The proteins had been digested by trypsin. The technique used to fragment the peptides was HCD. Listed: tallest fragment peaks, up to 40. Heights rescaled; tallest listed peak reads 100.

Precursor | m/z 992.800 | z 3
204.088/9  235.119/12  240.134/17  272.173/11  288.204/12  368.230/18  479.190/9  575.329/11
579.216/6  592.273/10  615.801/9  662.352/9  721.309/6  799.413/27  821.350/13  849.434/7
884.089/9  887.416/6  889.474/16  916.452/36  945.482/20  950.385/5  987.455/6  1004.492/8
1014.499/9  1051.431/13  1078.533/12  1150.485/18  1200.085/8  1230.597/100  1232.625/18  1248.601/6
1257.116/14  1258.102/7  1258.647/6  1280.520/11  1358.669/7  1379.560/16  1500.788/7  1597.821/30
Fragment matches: y2 +LR (288.20), y6 (662.35), y8 +NI (889.47), y9 +D (1004.49), y11 +PE (1230.60), y11(2+) (615.80), y12 +K (1358.67), y14 +AA (1500.79), y15 +P (1597.82), y15(2+) (799.41), y20(2+) (1078.53), y23(2+) +DEI (1257.12), y24(3+) +H (884.09), b5 (579.22), b7 +EI (821.35), b8 +E (950.39), b11 +SEN (1280.52), b12 +V (1379.56), y9-NH3 (987.46), y23-NH3(2+) (1248.60), int(PH) (235.12), int(PAA) (240.13), int(PAAK) (368.23), int(PHDE) (479.19), int(PHDEI) (592.27)
Candidate: NDPHDEIESENVPAAKPEDNISASELR - confident
Elemental formula: C123H194N36O50; Stretches of unproven order: N1-P3, E6-I7, S9-N11, P17-E18, N20-I21, S22-E25, L26-R27